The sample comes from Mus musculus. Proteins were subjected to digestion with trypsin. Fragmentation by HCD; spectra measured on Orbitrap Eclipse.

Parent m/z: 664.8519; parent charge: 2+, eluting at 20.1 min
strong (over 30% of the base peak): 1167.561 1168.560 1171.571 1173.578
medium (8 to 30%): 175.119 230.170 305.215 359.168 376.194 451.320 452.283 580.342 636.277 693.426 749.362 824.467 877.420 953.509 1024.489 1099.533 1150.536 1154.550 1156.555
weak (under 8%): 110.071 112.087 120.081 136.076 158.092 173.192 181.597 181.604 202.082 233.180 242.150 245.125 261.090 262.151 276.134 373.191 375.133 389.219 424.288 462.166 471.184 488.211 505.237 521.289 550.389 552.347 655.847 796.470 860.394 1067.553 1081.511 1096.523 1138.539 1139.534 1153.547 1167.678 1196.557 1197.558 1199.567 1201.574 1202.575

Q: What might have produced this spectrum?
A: [+304.2071]-FQLMENSR
Confidence: 99%
Next best: nothing close

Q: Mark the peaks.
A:
- imm R-NH3, 112.09
- imm F, 120.08
- y1-NH3, 158.09
- y1, 175.12
- y2-NH3, 245.13
- y2, 262.15
- intact tag, 305.22
- y3-NH3, 359.17
- int QLM, 373.19
- int MEN, 375.13
- y3, 376.19
- a1, 424.29
- b1, 452.28
- int MENS, 462.17
- y4-NH3, 488.21
- y4, 505.24
- a2, 552.35
- b2, 580.34
- y5, 636.28
- precursor-H2O++, 655.85
- b3, 693.43
- y6, 749.36
- a4, 796.47
- b4, 824.47
- y7-NH3, 860.39
- y7, 877.42
- b5, 953.51
- b6, 1067.55

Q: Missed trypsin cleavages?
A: None present.

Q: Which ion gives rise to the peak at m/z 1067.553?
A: Ion b6 is the peak at m/z 1067.553: the first 6 residues (FQLMEN), charge 1+.